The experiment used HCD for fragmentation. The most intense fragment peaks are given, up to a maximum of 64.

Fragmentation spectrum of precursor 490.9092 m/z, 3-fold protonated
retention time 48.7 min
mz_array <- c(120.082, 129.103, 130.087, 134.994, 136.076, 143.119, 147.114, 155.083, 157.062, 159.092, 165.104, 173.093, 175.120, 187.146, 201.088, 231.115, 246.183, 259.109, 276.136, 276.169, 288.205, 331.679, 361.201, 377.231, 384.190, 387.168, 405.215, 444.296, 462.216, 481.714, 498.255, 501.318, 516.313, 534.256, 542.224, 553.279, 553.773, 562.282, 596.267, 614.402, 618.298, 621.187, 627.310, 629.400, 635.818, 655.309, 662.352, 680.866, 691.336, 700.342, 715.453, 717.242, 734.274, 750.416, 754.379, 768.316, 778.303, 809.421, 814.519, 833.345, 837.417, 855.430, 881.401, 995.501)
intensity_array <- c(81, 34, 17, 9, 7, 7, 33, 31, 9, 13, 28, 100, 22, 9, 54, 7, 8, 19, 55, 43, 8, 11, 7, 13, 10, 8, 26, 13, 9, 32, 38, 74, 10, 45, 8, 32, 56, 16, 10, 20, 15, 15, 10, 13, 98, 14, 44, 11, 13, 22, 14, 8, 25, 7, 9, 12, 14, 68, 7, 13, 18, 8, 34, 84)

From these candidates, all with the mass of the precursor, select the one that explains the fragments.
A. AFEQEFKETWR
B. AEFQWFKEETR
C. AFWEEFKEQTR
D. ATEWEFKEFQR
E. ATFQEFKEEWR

B, which is AEFQWFKEETR. b and y ions matched in the spectrum: 6 for A, 13 for B, 3 for C, 3 for D and 4 for E.

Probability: 99%
Fragment assignments: 120.082 Imm-F | 159.092 Imm-W | 173.093 a2 | 175.120 y1 | 201.088 b2 | 276.136 internal-FQ | 276.169 y2 | 331.679 y5++ | 405.215 y3 | 462.216 internal-FQW | 498.255 y7++ | 534.256 y4 | 553.279 y8-H2O++ | 553.773 y8-NH3++ | 562.282 y8++ | 627.310 y9-NH3++ | 635.818 y9++ | 662.352 y5 | 691.336 y10-H2O++ | 700.342 y10++ | 809.421 y6 | 995.501 y7